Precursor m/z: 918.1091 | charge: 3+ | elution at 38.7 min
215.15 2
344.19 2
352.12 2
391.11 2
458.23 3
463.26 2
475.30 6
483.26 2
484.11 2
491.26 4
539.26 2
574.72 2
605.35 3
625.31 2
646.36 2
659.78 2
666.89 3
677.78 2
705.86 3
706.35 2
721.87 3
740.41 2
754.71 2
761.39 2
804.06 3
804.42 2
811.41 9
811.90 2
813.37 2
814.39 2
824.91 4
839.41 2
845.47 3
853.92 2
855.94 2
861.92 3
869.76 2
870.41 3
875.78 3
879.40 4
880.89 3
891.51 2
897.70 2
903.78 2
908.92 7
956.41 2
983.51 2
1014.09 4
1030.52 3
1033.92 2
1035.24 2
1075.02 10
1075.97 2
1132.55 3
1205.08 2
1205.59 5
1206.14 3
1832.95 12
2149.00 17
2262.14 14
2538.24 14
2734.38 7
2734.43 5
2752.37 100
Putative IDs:
#1 TLEFLWQEGHTAHATPEEAEKEAK	0.90
PTMs: none
Elemental formula: C122H182N32O41
Error: -3.1 ppm
Share of listed intensity explained: 63%
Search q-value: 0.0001
Residues whose order the peaks leave open: T1-L2, L5-G9, H10-T11, A12-A14, P16-E17, E18-A19, K21-K24
Fragment matches: b3+ 344.19 | y8-H2O++ 458.23 | a4+ 463.26 | y4+ 475.30 | b4+ 491.26 | y13++ 705.86 | y7+ 804.42 | b14++ 811.41 | y15++ 824.91 | b15++ 861.92 | y17-H2O++ 908.92 | y9+ 1030.52 | b19++ 1075.02 | y21++ 1205.08 | y21++ isotope 1205.59 | b19+ 2149.00 | y20+ 2262.14 | y22+ 2538.24 | prec+ 2752.37

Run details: Sample: Arabidopsis thaliana. Seedling proteins extracted in sucrose/Tris buffer, anti-GFP magnetic bead immunoprecipitation, DTT reduction, iodoacetamide alkylation, trypsin digestion; Easy-nLC 1200 coupled to timsTOF Pro LC-MS/MS. Sample conditions: material: seedlings; time: 10 days; extract: anti-GFP immunoprecipitation. The proteins underwent trypsin digestion. Mass spectrometer timsTOF Pro, fragmentation CID.